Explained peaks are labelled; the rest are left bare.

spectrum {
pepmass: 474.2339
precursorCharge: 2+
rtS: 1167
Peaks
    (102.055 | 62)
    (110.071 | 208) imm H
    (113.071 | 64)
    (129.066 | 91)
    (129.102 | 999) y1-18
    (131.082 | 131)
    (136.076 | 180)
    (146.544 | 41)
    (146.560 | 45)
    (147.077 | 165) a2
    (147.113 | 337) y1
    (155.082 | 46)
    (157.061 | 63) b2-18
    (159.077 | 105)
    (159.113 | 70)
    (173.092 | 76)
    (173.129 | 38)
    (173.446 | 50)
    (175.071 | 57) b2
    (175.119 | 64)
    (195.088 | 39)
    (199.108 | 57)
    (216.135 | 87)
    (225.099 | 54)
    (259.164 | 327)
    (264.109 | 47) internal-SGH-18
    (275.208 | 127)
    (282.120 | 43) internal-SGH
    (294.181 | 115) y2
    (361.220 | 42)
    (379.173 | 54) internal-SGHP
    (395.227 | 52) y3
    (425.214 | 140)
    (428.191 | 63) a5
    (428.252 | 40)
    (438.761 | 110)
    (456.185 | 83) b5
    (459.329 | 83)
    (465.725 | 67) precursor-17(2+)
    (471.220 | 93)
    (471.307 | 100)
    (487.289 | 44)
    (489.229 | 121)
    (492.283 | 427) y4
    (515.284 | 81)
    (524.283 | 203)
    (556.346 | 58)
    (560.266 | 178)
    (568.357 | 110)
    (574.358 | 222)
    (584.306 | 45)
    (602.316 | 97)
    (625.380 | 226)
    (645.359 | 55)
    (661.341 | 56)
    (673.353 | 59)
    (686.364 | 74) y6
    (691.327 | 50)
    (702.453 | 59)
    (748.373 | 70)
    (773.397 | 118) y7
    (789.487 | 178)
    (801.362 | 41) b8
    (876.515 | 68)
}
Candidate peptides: {"SSSGHPTFK": "confident"}
PTMs: none
Formula: C41H62N12O14
Calculated mass: 946.4508 Da
Precursor error: +2.5 ppm
Bonds covered: 6 of 8
Protein match: E3 ubiquitin-protein ligase RNF138 (RNF138, Q8WVD3)
Location: 150-158
Species: Homo sapiens
Precursor neutral mass: 946.453 Da
Order taken from the database: G4-H5
Apparently also in the isolation window: ASSKDAIKK (2+), giving 159.077: b2, 275.208: y2, 459.329: y4, 489.229: b5, 560.266: b6, 574.358: y5, 673.353: b7, 702.453: y6, 789.487: y7, 876.515: y8

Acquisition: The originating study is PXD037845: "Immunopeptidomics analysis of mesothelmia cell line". Organism(s): Homo sapiens. No protease step here; the peptides were measured undigested. The instrument was Orbitrap Fusion.